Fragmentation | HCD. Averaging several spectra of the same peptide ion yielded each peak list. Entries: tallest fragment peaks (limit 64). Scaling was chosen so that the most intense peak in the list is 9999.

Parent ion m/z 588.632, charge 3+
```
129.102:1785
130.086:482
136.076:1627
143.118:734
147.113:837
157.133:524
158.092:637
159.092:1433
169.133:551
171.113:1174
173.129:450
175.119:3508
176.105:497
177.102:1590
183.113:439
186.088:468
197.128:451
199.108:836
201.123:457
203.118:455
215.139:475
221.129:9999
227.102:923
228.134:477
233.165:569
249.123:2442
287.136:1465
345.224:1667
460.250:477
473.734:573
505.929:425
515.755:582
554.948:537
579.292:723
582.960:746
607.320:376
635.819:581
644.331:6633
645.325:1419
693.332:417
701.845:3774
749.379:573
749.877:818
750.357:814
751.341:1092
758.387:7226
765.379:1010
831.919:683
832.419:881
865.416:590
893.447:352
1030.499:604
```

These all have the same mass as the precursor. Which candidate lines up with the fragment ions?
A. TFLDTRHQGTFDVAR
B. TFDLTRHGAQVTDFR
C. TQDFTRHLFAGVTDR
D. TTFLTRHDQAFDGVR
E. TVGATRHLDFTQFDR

Final answer: A, TFLDTRHQGTFDVAR. Counting the matched b and y ions gives 13 for A, 9 for B, 4 for C, 2 for D and 3 for E.

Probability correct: 99%
Peaks accounted for: 143.118 [int VA-CO], 158.092 [y1-NH3], 171.113 [int VA], 175.119 [y1], 186.088 [int QG], 221.129 [a2], 249.123 [b2], 287.136 [int QGT], 345.224 [y3], 460.250 [y4], 505.929 [y13^3], 515.755 [y9^2], 554.948 [y14^3], 579.292 [b10^2], 582.960 [precursor-NH3^3], 607.320 [y5], 635.819 [y11-NH3^2], 644.331 [y11^2], 693.332 [y12-NH3^2], 701.845 [y12^2], 749.379 [y13-H2O^2], 749.877 [y13-NH3^2], 758.387 [y13^2], 831.919 [y14^2], 832.419 [y14^2 13C], 893.447 [y8], 1030.499 [y9]